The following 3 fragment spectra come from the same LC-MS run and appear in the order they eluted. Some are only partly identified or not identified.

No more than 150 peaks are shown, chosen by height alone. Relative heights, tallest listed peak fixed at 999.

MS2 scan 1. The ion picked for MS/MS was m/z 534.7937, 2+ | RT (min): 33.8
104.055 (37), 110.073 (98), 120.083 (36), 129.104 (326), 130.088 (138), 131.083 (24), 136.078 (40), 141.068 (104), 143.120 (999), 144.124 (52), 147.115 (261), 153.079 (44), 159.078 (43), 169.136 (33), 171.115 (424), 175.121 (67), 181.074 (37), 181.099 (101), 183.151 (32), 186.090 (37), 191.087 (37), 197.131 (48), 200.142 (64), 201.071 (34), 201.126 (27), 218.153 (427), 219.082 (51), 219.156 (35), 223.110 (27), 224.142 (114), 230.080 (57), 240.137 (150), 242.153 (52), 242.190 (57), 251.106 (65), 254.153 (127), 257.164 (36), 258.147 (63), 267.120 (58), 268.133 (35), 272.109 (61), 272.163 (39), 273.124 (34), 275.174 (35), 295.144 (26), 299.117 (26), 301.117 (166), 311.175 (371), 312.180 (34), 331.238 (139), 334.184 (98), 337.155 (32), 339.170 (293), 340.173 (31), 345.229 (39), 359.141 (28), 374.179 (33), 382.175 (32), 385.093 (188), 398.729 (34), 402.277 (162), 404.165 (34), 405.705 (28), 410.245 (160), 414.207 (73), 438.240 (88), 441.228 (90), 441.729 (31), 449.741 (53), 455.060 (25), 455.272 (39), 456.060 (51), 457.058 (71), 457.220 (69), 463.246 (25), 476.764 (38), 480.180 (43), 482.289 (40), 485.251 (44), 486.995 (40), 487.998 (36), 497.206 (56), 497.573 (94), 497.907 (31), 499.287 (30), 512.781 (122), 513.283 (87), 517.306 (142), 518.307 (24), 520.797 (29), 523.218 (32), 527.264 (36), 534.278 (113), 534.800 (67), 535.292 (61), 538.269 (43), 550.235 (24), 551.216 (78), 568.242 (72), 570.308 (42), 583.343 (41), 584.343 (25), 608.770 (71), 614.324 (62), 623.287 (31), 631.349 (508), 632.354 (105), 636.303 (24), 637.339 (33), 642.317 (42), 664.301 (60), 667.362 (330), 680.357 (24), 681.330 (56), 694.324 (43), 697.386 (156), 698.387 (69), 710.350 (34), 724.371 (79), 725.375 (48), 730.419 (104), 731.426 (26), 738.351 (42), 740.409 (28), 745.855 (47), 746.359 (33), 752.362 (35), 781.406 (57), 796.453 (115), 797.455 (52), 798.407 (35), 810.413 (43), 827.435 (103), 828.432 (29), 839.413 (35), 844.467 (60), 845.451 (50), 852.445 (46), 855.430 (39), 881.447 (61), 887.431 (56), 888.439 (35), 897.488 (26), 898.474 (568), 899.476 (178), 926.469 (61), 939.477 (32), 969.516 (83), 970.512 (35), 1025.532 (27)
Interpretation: AVAN[Ammonia-loss]VNDAIAK, likely, 75%
Fragment annotation: 143.120 = a2 | 898.474 = y9 | 631.349 = y6 | 218.153 = y2 | 171.115 = b2 | 311.175 = a4 | 129.104 = y1-H2O | 339.170 = b4 | 147.115 = y1 | 899.476 = y9+i | 301.117 = internal NDA | 402.277 = y4 | 410.245 = a5 | 517.306 = y5 | 331.238 = y3 | 130.088 = y1-NH3 | 224.142 = b3-H2O | 632.354 = y6+i | 730.419 = y7 | 827.435 = y8 | 441.228 = y9-NH3²⁺ | 438.240 = b5 | 414.207 = internal NDAI | 200.142 = y2-H2O | 614.324 = y6-NH3 | 881.447 = y9-NH3 | 230.080 = internal ND | 449.741 = y9²⁺ | 144.124 = a2+i | 242.153 = b3 | 810.413 = y8-NH3 | 738.351 = b8 | 219.156 = y2+i | 268.133 = internal VAN[Ammonia-loss] | 312.180 = a4+i | 382.175 = internal AN[Ammonia-loss]VN | 441.729 = y9-NH3²⁺+i | 340.173 = b4+i | 828.432 = y8+i | 405.705 = y8-NH3²⁺ | 201.126 = y2-NH3 | 731.426 = y7+i | 518.307 = y5+i

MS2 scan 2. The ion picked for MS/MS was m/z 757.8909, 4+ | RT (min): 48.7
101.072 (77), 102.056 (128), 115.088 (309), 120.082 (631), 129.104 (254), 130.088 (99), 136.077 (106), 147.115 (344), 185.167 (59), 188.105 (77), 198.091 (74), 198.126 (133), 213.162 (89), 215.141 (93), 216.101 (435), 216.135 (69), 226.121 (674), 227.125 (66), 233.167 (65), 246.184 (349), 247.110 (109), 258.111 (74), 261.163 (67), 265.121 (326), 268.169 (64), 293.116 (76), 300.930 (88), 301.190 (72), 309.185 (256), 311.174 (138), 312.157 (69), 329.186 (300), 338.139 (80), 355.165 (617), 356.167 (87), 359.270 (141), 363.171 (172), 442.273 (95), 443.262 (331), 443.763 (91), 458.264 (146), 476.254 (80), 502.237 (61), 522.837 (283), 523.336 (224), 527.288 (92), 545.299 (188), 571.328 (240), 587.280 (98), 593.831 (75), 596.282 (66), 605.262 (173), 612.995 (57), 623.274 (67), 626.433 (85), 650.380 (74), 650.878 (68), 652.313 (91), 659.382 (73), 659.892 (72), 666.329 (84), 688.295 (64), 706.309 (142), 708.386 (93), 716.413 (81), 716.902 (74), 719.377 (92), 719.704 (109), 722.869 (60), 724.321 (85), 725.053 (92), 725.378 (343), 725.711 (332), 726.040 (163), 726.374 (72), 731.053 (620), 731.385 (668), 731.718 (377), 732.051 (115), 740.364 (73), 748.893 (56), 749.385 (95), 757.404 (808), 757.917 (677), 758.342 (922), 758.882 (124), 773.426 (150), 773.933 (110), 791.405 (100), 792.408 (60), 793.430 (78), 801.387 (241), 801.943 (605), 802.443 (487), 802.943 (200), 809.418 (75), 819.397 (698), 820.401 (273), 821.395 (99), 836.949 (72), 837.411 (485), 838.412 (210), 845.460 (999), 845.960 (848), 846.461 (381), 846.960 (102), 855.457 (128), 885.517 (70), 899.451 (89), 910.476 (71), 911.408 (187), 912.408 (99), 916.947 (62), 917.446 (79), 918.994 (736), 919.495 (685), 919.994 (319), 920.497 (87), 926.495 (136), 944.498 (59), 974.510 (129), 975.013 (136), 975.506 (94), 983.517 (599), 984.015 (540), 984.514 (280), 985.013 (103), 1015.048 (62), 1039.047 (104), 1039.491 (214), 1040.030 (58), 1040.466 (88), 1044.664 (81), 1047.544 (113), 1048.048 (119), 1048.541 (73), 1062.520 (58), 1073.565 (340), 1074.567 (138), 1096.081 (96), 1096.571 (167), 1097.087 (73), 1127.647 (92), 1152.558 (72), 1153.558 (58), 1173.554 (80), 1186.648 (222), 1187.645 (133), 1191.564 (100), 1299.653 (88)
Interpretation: EYSKDTLPQEFSGNNTGDYRVPAVIVK at M+1, near certain, 99%
Fragment annotation: 845.460 = y16²⁺ | 845.960 = y16²⁺+i | 918.994 = y17²⁺ | 819.397 = b7-H2O | 919.495 = y17²⁺+i | 226.121 = internal PQ | 731.385 = y20³⁺+i | 120.082 = imm. F | 731.053 = y20³⁺ | 355.165 = internal PQE | 801.943 = y15²⁺ | 983.517 = y18²⁺ | 984.015 = y18²⁺+i | 802.443 = y15²⁺+i | 837.411 = b7 | 216.101 = internal NT | 846.461 = y16²⁺+2i | 731.718 = y20³⁺+2i | 246.184 = y2 | 147.115 = y1 | 725.378 = y26⁴⁺ | 265.121 = a2 | 919.994 = y17²⁺+2i | 522.837 = y9²⁺ | 984.514 = y18²⁺+2i | 820.401 = b7-H2O+i | 129.104 = y1-H2O | 523.336 = y9²⁺+i | 838.412 = b7+i | 802.943 = y15²⁺+2i | 605.262 = b5-H2O | 773.426 = y14²⁺ | 458.264 = internal KDTL | 706.309 = b6-H2O | 359.270 = y3 | 975.013 = y18-H2O²⁺+i | 198.126 = internal PQ-CO | 974.510 = y18-H2O²⁺ | 102.056 = a1 | 1048.048 = y19²⁺+i | 732.051 = y20³⁺+3i | 1047.544 = y19²⁺ | 773.933 = y14²⁺+i | 136.077 = imm. Y | 985.013 = y18²⁺+3i | 846.960 = y16²⁺+3i | 1191.564 = b10 | 130.088 = y1-NH3 | 587.280 = b10-H2O²⁺ | 1096.081 = y20²⁺ | 975.506 = y18-H2O²⁺+2i | 215.141 = internal TL | 213.162 = internal VI | 920.497 = y17²⁺+3i | 356.167 = internal PQE+i | 626.433 = y6 | 724.321 = b6 | 716.413 = y13²⁺ | 1044.664 = y9 | 1173.554 = b10-H2O | 793.430 = y15-NH3²⁺ | 188.105 = internal NT-CO | 101.072 = imm. Q | 293.116 = b2 | 809.418 = a7 | 258.111 = internal QE | 198.091 = internal NT-H2O | 650.380 = y12-H2O²⁺ | 1048.541 = y19²⁺+2i | 659.382 = y12²⁺ | 836.949 = y16-NH3²⁺ | 910.476 = y17-NH3²⁺ | 216.135 = internal SK | 650.878 = y12-H2O²⁺+i | 623.274 = b5 | 596.282 = b10²⁺ | 227.125 = internal PQ+i | 268.169 = internal VPA | 502.237 = internal PQEF | 185.167 = internal VI-CO | 1062.520 = b9 | 612.995 = y17³⁺

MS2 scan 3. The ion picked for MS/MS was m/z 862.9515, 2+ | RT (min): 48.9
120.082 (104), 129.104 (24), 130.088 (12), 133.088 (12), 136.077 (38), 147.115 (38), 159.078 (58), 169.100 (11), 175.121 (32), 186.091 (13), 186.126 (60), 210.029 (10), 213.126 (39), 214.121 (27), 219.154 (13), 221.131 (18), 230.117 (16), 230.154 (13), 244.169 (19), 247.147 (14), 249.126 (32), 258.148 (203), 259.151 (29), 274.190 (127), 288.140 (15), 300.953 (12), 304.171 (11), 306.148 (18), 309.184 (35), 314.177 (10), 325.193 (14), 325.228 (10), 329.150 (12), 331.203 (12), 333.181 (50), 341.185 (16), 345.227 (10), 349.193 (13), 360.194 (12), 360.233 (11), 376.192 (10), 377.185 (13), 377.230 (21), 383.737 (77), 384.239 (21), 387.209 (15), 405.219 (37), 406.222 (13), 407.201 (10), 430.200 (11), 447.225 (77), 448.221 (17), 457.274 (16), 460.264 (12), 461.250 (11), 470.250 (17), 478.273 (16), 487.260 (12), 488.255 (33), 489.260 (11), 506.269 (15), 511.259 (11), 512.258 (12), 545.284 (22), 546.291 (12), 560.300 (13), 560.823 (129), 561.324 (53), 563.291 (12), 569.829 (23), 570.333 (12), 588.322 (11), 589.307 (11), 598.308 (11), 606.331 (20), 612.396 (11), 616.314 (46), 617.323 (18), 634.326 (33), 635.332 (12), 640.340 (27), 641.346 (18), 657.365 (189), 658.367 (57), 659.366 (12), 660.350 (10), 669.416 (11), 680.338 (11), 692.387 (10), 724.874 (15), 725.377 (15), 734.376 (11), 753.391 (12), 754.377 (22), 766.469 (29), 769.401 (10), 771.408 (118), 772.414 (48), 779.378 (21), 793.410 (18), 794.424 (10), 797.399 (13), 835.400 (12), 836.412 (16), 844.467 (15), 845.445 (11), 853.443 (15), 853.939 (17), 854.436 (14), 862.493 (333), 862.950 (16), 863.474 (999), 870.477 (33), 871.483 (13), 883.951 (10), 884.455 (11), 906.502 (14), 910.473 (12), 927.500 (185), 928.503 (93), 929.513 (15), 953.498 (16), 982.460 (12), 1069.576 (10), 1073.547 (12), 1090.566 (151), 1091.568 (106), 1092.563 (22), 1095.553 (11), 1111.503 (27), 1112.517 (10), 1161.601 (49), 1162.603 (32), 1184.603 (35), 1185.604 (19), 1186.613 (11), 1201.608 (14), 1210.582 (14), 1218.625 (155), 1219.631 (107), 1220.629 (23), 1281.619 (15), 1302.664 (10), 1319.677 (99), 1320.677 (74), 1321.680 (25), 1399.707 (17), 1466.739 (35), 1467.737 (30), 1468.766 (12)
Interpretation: TGVFTGAYGVNPINGEK at M+1, near certain, 99%
Fragment annotation: 258.148 = b3 | 657.365 = y6 | 927.500 = y9 | 1218.625 = y12 | 1090.566 = y10 | 771.408 = y7 | 1219.631 = y12+i | 1091.568 = y10+i | 120.082 = imm. F | 1319.677 = y13 | 928.503 = y9+i | 447.225 = y4 | 1320.677 = y13+i | 186.126 = internal VN-CO | 159.078 = b2 | 658.367 = y6+i | 333.181 = y3 | 1161.601 = y11 | 772.414 = y7+i | 616.314 = b7-H2O | 136.077 = imm. Y | 147.115 = y1 | 405.219 = b4 | 1466.739 = y14 | 870.477 = y8 | 634.326 = b7 | 488.255 = b5-H2O | 1162.603 = y11+i | 249.126 = internal FT | 1467.737 = y14+i | 259.151 = b3+i | 214.121 = internal VN | 640.340 = y6-NH3 | 1321.680 = y13+2i | 129.104 = y1-H2O | 1220.629 = y12+2i | 1092.563 = y10+2i | 545.284 = b6-H2O | 754.377 = y7-NH3 | 779.378 = b8-H2O | 606.331 = a7 | 641.346 = y6-NH3+i | 617.323 = b7-H2O+i | 306.148 = internal FTG | 221.131 = internal FT-CO | 853.939 = parent-NH3²⁺ | 478.273 = a5 | 230.117 = internal TGA | 387.209 = b4-H2O | 288.140 = internal FTG-H2O | 724.874 = y14-H2O²⁺ | 929.513 = y9+2i | 725.377 = y14-H2O²⁺+i | 506.269 = b5 | 853.443 = parent-H2O²⁺ | 854.436 = parent-NH3²⁺+i | 325.193 = internal NPI | 1201.608 = y12-NH3 | 247.147 = internal VF | 377.185 = internal FTGA | 219.154 = internal VF-CO | 871.483 = y8+i | 230.154 = a3 | 797.399 = b8 | 406.222 = b4+i | 659.366 = y6+2i | 910.473 = y9-NH3 | 753.391 = y7-H2O | 546.291 = b6-H2O+i | 130.088 = y1-NH3 | 1073.547 = y10-NH3 | 635.332 = b7+i | 563.291 = b6 | 512.258 = internal PINGE+i | 304.171 = internal GVF | 430.200 = y4-NH3 | 489.260 = b5-H2O+i | 511.259 = internal PINGE | 769.401 = a8

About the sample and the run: The sample: material: bacterial cells; medium: meat simulation medium; time: exponential growth phase. Digestion of the proteins employed trypsin. Precursors were fragmented using HCD; instrument: Q Exactive HF-X.